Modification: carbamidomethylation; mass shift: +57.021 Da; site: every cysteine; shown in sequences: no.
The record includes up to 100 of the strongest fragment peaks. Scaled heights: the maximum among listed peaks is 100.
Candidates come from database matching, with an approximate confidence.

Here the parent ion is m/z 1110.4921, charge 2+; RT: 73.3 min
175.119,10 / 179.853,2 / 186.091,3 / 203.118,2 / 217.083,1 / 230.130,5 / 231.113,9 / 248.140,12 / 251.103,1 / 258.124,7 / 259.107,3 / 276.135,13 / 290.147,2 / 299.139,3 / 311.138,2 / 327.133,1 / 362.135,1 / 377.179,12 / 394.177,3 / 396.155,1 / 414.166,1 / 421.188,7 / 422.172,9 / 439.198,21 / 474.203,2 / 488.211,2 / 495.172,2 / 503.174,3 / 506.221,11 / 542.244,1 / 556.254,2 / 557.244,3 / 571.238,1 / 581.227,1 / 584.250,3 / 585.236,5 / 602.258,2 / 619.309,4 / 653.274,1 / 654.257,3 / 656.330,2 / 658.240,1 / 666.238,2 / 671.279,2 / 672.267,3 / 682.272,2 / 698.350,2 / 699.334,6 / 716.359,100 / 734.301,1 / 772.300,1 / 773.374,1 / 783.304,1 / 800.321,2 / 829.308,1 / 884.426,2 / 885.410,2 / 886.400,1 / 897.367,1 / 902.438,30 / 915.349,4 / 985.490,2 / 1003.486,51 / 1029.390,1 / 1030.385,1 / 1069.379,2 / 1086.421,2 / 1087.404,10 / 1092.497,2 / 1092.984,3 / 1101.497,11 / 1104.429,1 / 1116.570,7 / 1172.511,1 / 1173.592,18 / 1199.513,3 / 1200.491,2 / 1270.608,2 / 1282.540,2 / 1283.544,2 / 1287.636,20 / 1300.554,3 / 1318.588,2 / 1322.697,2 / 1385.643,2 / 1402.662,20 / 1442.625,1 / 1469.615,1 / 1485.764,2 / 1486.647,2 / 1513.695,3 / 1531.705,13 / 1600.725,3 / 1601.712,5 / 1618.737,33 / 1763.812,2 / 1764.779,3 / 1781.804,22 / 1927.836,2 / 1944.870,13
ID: QFYYSEDNGITWPIESDR, probability 99%
Elemental formula: C100H138N24O34
Calculated mass: 2218.9807 Da
Precursor error: -5.0 ppm
Explained intensity: 87%
Species: Segatella baroniae
Observed mass: 2218.970 Da
Annotated peaks:
y6	716.359
y8	1003.486
y14	1618.737
y7	902.438
y15	1781.804
b3	439.198
y11	1287.636
y12	1402.662
y10	1173.592
y16	1944.870
y13	1531.705
b2	276.135
y3	377.179
a2	248.140
prec-H2O 2+	1101.497
y4	506.221
b9-NH3	1087.404
y1	175.119
b3-NH3	422.172
b3-H2O	421.188
y9	1116.570
b2-H2O	258.124
y6-NH3	699.334
b4-NH3	585.236
b7-H2O	915.349
y5	619.309
b4-H2O	584.250
b5-NH3	672.267
y14-H2O	1600.725
int(YY-CO)	299.139
y13-H2O	1513.695
b11-H2O	1300.554
y15-NH3	1764.779
b2-NH3	259.107
b10-H2O	1199.513
b9-H2O	1086.421
int(YSED)	495.172
b6-H2O	800.321
y12-NH3	1385.643
y6-H2O	698.350
y7-NH3	885.410
y2	290.147
b4	602.258
y11-NH3	1270.608
y7-H2O	884.426
int(FY)	311.138
b5-H2O	671.279
b10-NH3	1200.491
y4-H2O	488.211
y16-NH3	1927.836
int(FYY)	474.203
b9	1104.429
int(SE)	217.083
int(YS)	251.103
int(YY)	327.133
b8-NH3	1030.385
int(PIESD)	542.244
int(YYS-H2O)	396.155
b8-H2O	1029.390
int(YYS)	414.166

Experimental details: The sample comes from Segatella baroniae B14. The digesting enzyme was trypsin. The instrument was Q Exactive HF, and the fragmentation method was HCD.